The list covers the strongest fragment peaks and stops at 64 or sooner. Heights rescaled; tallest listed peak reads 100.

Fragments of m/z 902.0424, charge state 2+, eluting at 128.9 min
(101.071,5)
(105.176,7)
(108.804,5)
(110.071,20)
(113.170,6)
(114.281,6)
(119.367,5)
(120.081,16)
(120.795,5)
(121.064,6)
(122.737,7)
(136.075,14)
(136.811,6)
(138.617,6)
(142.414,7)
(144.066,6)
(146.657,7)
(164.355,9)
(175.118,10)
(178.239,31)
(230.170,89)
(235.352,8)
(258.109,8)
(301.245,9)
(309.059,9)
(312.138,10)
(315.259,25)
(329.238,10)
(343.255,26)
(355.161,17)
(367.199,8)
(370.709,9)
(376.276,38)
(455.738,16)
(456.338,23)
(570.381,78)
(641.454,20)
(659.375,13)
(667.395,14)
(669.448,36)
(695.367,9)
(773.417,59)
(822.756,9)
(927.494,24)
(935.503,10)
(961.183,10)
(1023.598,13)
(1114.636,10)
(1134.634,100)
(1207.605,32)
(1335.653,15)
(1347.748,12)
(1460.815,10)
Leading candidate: (tmt)-ILNVPQELYQK(tmt), 99%
PTMs: a TMT 6/10/11-plex tag on the N-terminus and a TMT 6/10/11-plex tag on K11; Error: -0.3 ppm; Share of listed intensity explained: 55%; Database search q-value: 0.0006; Source protein: Acetyl-CoA carboxylase 1 (ACACA, A0ABI8ACI9); Residues: 317-327; Organism: Felis catus; Observed mass: 1802.070 Da
Fragment assignments: 101.071 [imm Q] | 136.075 [imm Y] | 230.170 [whole tag] | 258.109 [int. QE] | 315.259 [a1] | 343.255 [b1] | 355.161 [int. PQE] | 376.276 [y1] | 456.338 [b2] | 570.381 [b3] | 641.454 [a4] | 667.395 [y3] | 669.448 [b4] | 1023.598 [b7] | 1134.634 [y7] | 1347.748 [y9] | 1460.815 [y10]

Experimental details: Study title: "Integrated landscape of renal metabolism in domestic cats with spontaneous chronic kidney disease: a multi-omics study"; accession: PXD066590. The biological source of the sample is Felis catus. enzyme=trypsin. Analysis was carried out on Orbitrap Fusion Lumos.